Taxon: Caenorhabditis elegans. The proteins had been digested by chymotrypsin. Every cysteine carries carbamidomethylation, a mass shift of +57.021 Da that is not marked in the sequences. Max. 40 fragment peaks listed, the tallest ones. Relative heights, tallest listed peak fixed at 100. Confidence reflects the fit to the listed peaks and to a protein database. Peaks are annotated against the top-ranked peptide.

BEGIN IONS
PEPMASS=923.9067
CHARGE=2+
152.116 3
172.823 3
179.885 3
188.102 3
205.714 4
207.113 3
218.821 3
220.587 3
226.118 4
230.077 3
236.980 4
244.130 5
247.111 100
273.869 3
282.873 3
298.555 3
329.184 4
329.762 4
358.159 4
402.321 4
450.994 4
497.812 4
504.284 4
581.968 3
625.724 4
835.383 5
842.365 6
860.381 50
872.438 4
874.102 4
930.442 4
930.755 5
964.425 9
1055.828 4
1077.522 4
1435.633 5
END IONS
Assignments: y2 at 247.111, b2 at 244.130, b4 at 504.284, b7 at 835.383, b8 at 964.425, b9 at 1077.522, b2-H2O at 226.118, b13-H2O at 1435.633, int(DEL) at 358.159
Best hit: KDIFTDDELSSDSFPM 90%
PTMs: none; Elemental formula: C80H119N17O31S; Theoretical neutral mass: 1845.7979 Da; Precursor mass error: +0.5 ppm; Intensity explained: 49%; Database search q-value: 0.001; Taxon: Caenorhabditis elegans; Residues whose order the peaks leave open: K1-D2, I3-F4, T5-D7, S10-F14, P15-M16